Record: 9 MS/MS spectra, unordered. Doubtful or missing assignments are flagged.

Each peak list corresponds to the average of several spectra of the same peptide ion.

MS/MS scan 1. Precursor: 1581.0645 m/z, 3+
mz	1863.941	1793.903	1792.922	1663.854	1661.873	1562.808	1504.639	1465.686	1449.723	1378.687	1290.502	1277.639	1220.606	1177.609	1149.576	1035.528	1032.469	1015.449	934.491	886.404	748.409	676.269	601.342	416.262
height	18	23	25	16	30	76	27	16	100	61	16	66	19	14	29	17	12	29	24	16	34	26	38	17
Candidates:
1. QPEHSN(+0.98)PLEC(+57.02)DTLC(+57.02)FM(+15.99)GTTVVSGTAQAMVIATGANTWFGQLAGR (high, 90%)
What each peak is: y4 416.262, y6 601.342, y7 748.409, y8 934.491, y9 1035.528, y10 1149.576, y11 1220.606, y12 1277.639, y13 1378.687, y14 1449.723, y15 1562.808, y16 1661.873, y17 1792.922, y18 1863.941, b6-18 676.269, b8-18 886.404, b9-18 1015.449, b11-18 1290.502, b13-18 1504.639, y17 isotope 1793.903

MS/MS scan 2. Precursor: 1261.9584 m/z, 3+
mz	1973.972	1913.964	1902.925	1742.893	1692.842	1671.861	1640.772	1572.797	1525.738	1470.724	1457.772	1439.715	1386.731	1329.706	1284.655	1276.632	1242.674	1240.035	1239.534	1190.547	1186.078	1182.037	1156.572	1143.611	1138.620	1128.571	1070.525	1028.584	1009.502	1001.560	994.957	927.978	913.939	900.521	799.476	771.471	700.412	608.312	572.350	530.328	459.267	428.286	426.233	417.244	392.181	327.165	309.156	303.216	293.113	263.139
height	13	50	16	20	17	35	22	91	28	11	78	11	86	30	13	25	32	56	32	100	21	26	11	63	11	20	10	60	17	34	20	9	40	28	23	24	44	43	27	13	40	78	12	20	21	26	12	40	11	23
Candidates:
1. PTTVN(+0.98)GGTVHFKGEVVN(+0.98)AAC(+57.02)AVDAGSVDQTVQLGQVR (high, 90%)
What each peak is: y4 459.267, y5 572.350, y6 700.412, y7 799.476, y8 900.521, y9 1028.584, y10 1143.611, y11 1242.674, y12 1329.706, y13 1386.731, y14 1457.772, y15 1572.797, y16 1671.861, y17 1742.893, y18 1902.925, y19 1973.972, b24-18^2 1190.547

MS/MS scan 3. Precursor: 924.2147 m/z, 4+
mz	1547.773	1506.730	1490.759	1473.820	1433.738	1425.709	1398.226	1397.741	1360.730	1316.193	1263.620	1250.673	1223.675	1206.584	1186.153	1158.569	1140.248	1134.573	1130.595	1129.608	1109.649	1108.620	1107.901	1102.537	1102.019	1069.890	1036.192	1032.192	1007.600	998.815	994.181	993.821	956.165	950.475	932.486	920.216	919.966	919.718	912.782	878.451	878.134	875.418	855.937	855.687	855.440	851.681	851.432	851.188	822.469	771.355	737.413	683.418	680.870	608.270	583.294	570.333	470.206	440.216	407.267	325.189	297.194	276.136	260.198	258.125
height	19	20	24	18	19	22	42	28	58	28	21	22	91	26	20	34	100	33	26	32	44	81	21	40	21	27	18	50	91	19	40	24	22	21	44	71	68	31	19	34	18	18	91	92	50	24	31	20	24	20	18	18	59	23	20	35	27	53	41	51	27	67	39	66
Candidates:
1. QFPNIDNAYMELGTNRADAVLHDTPNILYFIK (very high, 99%)
What each peak is: y2 260.198, y3 407.267, y4 570.333, y5 683.418, y8 1007.600, y10 1223.675, y11 1360.730, y11^2 680.870, y12 1473.820, y12^2 737.413, y14^2 822.469, y20^2 1129.608, y21^2 1186.153, y22^2 1250.673, y23^2 1316.193, y27^2 1547.773, y27^3 1032.192, y28^3 1069.890, y29^3 1107.901, y30^3 1140.248, y30^4 855.440, b2 276.136, b2-18 258.125, b4-17 470.206, b5-17 583.294, b20-18^2 1102.019, b21-18^2 1158.569, p-18^4 919.718, p-17^4 919.966, int PNI 325.189, int PNID 440.216, y30^4 isotope 855.687, y30^4 2nd isotope 855.937, p-17^4 isotope 920.216, b20-18^2 isotope 1102.537

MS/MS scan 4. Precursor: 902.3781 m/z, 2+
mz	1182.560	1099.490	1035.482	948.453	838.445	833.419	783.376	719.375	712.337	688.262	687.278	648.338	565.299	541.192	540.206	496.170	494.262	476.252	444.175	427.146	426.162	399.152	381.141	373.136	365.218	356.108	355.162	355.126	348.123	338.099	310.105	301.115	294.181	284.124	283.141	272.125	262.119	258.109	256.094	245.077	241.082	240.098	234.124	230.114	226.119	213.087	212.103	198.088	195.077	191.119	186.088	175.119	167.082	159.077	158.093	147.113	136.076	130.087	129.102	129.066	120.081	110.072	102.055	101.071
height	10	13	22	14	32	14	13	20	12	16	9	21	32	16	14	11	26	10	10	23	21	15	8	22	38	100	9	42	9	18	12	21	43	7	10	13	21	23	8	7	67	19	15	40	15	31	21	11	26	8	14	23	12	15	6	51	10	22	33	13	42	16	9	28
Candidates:
1. QEDANFSNN(+0.98)AM(+15.99)AEAFK (low, 60%)
2. QEDANFSN(+0.98)NAM(+15.99)AEAFK (low, 40%)
What each peak is, assuming the first: y1 147.113, y2 294.181, y3 365.218, y4 494.262, y5 565.299, y6 712.337, y7 783.376, b2 258.109, b3 373.136, b4 444.175, y1-18 129.102, y1-17 130.087, y4-18 476.252, y6-64 648.338, y7-64 719.375, y9-64 948.453, y10-64 1035.482, y11-64 1182.560, b2-18 240.098, b2-17 241.082, b3-18 355.126, b3-17 356.108, b4-18 426.162, b4-17 427.146, b5-18 540.206, b5-17 541.192, b6-18 687.278, b6-17 688.262, a1 101.071, a2 230.114, int AN-28 158.093, int AN 186.088, int NF-28 234.124, int ED 245.077, int NF 262.119, int AEA 272.125, int DAN 301.115, int M(+15.99)AE 348.123, immonium E 102.055, immonium F 120.081

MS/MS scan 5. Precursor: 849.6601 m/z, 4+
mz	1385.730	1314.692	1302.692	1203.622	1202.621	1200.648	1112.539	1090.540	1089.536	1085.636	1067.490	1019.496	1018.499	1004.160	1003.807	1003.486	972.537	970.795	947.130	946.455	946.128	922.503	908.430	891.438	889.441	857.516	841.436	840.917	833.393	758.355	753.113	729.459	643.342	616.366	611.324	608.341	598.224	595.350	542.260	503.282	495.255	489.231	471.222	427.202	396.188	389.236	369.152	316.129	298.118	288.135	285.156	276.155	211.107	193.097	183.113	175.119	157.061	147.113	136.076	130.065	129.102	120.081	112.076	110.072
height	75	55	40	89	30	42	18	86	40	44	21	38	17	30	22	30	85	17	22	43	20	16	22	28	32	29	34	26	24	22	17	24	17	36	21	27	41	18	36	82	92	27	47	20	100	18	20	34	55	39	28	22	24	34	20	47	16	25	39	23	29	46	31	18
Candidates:
1. Q(-17.03)YITALNIIHYMHDKYSYEASLM(+15.99)ALHDR (high, 85%)
2. Q(-17.03)YITALNIIHYM(+15.99)HDKYSYEASLMALHDR (very low, 5%)
What each peak is, assuming the first: y1 175.119, y3 427.202, y5 611.324, y6 758.355, y22^3 908.430, y23^3 946.128, y25^3 1003.486, b4 489.231, b4-18 471.222, b5-18 542.260, immonium H 110.072, immonium Y 136.076, y23^3 isotope 946.455, y25^3 isotope 1003.807

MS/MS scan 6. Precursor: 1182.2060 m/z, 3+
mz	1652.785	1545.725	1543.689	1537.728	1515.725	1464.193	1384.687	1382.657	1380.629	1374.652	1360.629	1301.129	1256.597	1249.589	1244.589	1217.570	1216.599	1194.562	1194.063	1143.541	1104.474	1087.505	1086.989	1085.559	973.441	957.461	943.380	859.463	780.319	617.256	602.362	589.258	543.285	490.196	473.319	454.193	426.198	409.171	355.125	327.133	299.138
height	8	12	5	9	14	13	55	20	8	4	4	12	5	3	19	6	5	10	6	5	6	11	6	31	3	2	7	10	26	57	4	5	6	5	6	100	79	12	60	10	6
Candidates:
1. Q(-17.03)EN(+0.98)VYYYITTLNENYHMPAMPEGAEEGIRK (very high, 98%)
What each peak is: y4 473.319, y5 602.362, y8 859.463, y10 1085.559, y10^2 543.285, y11 1216.599, y13 1384.687, y14 1515.725, y15 1652.785, y19^2 1086.989, y20^2 1143.541, y21^2 1194.063, y22^2 1244.589, y23^2 1301.129, y24^2 1382.657, y25^2 1464.193, y26^2 1545.725, int VYY 426.198, int YYY 490.196, int VYYY 589.258, y19^2 isotope 1087.505, y21^2 isotope 1194.562

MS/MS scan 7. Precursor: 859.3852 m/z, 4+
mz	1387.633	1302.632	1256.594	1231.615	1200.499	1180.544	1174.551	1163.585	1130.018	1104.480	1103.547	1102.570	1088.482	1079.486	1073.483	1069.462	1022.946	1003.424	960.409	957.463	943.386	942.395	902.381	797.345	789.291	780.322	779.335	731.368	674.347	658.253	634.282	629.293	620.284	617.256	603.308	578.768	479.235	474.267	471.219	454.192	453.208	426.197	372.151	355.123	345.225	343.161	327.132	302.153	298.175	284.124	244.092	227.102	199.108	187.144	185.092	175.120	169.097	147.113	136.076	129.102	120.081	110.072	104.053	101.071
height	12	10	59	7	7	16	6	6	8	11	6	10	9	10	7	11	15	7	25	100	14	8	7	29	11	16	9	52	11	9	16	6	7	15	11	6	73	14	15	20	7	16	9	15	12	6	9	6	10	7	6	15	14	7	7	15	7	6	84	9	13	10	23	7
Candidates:
1. QENVYYYITTLN(+0.98)EN(+0.98)YHMPAMPEGAEEGIR (very high, 99%)
What each peak is: y1 175.120, y3 345.225, y4 474.267, y5 603.308, y6 674.347, y7 731.368, y9 957.463, y9^2 479.235, y12 1256.594, y13 1387.633, b3 372.151, b4 471.219, b5 634.282, b6 797.345, b7 960.409, b8 1073.483, b9 1174.551, y12-17^2 620.284, b3-17 355.123, b4-18 453.208, b4-17 454.192, b5-17 617.256, b6-18 779.335, b6-17 780.322, b7-18 942.395, b7-17 943.386, a1 101.071, int PA 169.097, int PE-28 199.108, int PE 227.102, int EN 244.092, int PEG 284.124, int YY 327.132, int ENV 343.161, int VYY 426.197, immonium M 104.053, immonium H 110.072, immonium Y 136.076

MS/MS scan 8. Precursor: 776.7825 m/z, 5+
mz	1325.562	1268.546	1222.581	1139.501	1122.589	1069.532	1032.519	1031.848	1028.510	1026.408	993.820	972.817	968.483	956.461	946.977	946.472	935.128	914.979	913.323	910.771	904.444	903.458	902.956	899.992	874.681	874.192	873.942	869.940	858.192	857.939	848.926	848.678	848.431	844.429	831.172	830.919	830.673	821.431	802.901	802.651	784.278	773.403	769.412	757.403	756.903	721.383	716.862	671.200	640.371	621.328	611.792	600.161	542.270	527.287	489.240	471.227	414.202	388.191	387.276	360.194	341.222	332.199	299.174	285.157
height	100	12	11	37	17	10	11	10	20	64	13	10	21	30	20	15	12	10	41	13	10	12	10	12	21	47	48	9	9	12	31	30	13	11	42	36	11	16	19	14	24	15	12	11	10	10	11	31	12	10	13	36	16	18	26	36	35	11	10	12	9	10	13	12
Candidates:
1. Q(-17.03)YITALN(+0.98)IIHYMHDKYSYEASLM(+15.99)ALHDRDVIR (high, 90%)
What each peak is: y3 387.276, y10^2 621.328, y12^2 721.383, y13^2 756.903, y14^2 821.431, y15^2 902.956, y16^2 946.472, y24^3 993.820, b3 388.191, b4 489.240, b4-18 471.227, b5-18 542.270, b15-18^2 904.444, a3 360.194, y13^2 isotope 757.403, y15^2 isotope 903.458, y16^2 isotope 946.977

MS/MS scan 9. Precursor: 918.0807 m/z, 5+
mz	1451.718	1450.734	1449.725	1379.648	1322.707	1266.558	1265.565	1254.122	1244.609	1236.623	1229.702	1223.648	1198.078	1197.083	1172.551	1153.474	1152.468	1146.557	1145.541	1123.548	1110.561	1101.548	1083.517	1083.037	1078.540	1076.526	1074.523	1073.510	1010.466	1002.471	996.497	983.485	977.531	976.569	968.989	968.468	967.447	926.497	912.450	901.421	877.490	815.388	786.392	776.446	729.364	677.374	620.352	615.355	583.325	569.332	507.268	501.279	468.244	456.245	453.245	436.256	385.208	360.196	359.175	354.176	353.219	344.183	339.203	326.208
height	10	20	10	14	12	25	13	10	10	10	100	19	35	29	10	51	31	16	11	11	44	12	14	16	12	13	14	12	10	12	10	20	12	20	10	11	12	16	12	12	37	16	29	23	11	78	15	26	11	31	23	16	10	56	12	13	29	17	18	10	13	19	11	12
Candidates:
1. QGVVTDNGNVILDVHGMEILDPIAMENAINAIPGVVTVGLFANR (low, 60%)
2. another sequence or form (low, 40%)
What each peak is: y3 360.196, y4 507.268, y5 620.352, y6 677.374, y7 776.446, y8 877.490, y12 1229.702, y12^2 615.355, b19^2 996.497, b21^2 1110.561, b5-17 468.244, b10-17 967.447, b21-18^2 1101.548, int AIPG 339.203, int PGVV 353.219

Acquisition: Sampled organism(s): Escherichia coli. Note that fragmentation was by HCD.